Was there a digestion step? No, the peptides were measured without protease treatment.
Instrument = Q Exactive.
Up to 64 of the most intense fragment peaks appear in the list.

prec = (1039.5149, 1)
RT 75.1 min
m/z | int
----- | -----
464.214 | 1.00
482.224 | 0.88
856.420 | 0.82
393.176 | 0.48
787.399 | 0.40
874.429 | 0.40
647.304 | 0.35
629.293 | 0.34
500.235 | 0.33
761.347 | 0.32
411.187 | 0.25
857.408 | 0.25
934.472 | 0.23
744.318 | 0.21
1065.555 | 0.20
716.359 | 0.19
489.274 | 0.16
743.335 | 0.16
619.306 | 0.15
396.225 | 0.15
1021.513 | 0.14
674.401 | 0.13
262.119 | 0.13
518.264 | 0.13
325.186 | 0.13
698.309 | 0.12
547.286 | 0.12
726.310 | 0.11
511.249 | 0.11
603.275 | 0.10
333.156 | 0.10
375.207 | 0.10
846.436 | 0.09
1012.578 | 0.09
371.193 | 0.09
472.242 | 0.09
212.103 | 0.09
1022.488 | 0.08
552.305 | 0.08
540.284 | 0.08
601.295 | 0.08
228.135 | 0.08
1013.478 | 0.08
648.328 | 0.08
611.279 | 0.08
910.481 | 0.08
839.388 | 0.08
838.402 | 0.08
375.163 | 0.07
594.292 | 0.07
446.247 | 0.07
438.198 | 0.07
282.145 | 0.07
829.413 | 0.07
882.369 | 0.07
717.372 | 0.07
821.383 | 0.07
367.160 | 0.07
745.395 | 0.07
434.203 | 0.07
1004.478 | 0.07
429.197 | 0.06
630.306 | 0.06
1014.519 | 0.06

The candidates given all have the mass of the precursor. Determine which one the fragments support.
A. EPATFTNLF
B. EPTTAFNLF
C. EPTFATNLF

Answer: B (EPTTAFNLF). Totals of matched b and y ions: 4 for A, 6 for B and 4 for C.

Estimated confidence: 99%
Assignments:
y4+	540.284
b4+	429.197
b5+	500.235
b6+	647.304
b7+	761.347
b8+	874.429
y5-NH3+	594.292
b4-H2O+	411.187
b5-H2O+	482.224
b6-H2O+	629.293
b7-H2O+	743.335
b7-NH3+	744.318
b8-H2O+	856.420
b8-NH3+	857.408
a5+	472.242
a6+	619.306
a8+	846.436
p-NH3+	1022.488
int(NL)	228.135
int(FN)	262.119
int(AFN)	333.156
int(PTTA)	371.193
int(TAFN)	434.203
int(PTTAF)	518.264